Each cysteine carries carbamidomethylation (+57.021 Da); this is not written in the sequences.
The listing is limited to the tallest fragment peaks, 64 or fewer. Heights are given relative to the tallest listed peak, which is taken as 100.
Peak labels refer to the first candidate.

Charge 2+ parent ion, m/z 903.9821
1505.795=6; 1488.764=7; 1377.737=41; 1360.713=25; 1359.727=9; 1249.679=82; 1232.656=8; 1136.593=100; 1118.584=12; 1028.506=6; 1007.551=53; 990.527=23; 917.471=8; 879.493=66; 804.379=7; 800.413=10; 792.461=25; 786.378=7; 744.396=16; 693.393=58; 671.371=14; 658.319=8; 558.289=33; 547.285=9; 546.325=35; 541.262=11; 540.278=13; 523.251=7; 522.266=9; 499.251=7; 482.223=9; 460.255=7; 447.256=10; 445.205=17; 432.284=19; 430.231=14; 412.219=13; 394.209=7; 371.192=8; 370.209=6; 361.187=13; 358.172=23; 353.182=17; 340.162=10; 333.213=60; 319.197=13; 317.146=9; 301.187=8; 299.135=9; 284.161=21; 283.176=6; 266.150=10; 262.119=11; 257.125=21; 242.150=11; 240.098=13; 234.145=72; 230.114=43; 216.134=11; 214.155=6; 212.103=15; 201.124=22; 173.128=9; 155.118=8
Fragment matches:
- a2, 173.128
- b2, 201.124
- internal-TQ-H2O, 212.103
- internal-QL-CO, 214.155
- y2-H2O, 216.134
- internal-TQ, 230.114
- y2, 234.145
- internal-QL, 242.150
- internal-QQ, 257.125
- internal-FN, 262.119
- b3-H2O, 284.161
- internal-STQ-H2O, 299.135
- internal-STQ, 317.146
- y3, 333.213
- internal-TQQ-H2O, 340.162
- internal-QLE-H2O, 353.182
- internal-TQQ, 358.172
- internal-VFN, 361.187
- internal-QQL, 370.209
- internal-QLE, 371.192
- b4-H2O, 412.219
- b4, 430.231
- y4, 432.284
- internal-STQQ, 445.205
- internal-VFNV, 460.255
- internal-QQLE, 499.251
- b5-H2O, 540.278
- b5-NH3, 541.262
- y5, 546.325
- b5, 558.289
- b6, 671.371
- y6, 693.393
- y13-H2O++, 744.396
- y7, 792.461
- b7, 800.413
- y8, 879.493
- y9-NH3, 990.527
- y9, 1007.551
- y10-H2O, 1118.584
- y10, 1136.593
- y11-NH3, 1232.656
- y11, 1249.679
- y12-H2O, 1359.727
- y12-NH3, 1360.713
- y12, 1377.737
- y13-NH3, 1488.764
- y13, 1505.795
Assignment: LSTQQLEQSVFNVVSK
Probability correct: 0.99
Monoisotopic mass: 1805.9523 Da
Taxon: Entamoeba histolytica
Order taken from the database: L1-S2, S15-K16

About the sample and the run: Species sampled: Entamoeba histolytica HM-1:IMSS. The study asks which proteins bind the Rho small GTPase EhRacM, a negative regulator of macropinocytosis in Entamoeba histolytica. HA-tagged EhRacM and an empty HA vector (mock) were expressed in trophozoites, crosslinked, and immunoprecipitated with anti-HA. Three independent co-IP pairs were analysed by shotgun proteomics. Digestion protease: trypsin. Recorded on Orbitrap Fusion Lumos.